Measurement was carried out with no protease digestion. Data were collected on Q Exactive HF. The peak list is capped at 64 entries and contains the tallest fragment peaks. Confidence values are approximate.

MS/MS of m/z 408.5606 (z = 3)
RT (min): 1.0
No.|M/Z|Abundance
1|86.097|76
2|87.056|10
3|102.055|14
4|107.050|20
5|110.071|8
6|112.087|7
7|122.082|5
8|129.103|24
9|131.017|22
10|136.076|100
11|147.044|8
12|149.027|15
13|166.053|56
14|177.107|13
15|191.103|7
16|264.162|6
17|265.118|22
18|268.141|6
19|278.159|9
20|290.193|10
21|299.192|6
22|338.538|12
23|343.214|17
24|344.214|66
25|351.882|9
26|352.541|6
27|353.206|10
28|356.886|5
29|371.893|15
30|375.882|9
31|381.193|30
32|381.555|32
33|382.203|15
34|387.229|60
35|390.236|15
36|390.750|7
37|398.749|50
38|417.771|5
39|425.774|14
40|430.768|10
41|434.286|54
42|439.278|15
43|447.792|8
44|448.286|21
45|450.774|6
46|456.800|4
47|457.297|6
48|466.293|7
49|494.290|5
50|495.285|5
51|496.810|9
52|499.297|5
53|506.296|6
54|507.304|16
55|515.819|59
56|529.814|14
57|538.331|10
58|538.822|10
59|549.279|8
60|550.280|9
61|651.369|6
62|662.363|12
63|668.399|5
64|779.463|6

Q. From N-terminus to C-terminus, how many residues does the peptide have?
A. Length: 9 residues.

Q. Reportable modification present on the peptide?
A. The answer is yes: oxidation on M9.

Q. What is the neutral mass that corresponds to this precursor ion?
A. 1222.660 Da, from (m/z − 1.00728) × 3.

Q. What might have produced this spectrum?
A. NQRRLKVYM(+15.99)
Confidence: confident

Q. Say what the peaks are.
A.
| m/z | ion |
|---|---|
| 86.097 | immonium L/I |
| 87.056 | a_1 |
| 102.055 | y_1-CH4SO |
| 112.087 | immonium R-NH3 |
| 136.076 | immonium Y |
| 166.053 | y_1 |
| 191.103 | b_3-H2O^2+ |
| 265.118 | y_2-CH4SO |
| 278.159 | b_4^2+ |
| 387.229 | precursor-CH4SO^3+ |
| 390.236 | b_6-NH3^2+ |
| 398.749 | b_6^2+ |
| 439.278 | b_7-H2O^2+ |
| 448.286 | b_7^2+ |
| 529.814 | b_8^2+ |
| 651.369 | b_5-NH3 |
| 668.399 | b_5 |
| 779.463 | b_6-NH3 |

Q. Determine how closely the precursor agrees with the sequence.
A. -0.4 ppm, based on a calculated m/z of 408.5608.

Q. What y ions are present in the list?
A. y1.